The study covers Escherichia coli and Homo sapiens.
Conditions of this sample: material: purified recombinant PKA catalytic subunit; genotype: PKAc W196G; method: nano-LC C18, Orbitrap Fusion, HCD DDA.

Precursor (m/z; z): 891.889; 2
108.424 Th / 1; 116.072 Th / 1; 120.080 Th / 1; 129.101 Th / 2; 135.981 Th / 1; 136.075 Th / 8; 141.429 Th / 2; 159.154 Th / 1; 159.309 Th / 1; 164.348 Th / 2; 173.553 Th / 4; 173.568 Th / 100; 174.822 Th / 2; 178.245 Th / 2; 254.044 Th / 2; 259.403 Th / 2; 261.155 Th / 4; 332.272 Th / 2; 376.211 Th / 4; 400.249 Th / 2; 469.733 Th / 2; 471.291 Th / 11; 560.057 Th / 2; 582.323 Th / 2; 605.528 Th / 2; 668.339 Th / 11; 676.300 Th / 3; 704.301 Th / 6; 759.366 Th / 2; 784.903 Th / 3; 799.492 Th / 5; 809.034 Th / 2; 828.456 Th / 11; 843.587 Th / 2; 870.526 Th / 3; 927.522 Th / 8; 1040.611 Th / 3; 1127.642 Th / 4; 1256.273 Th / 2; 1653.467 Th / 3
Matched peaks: none
Rank 1: unknown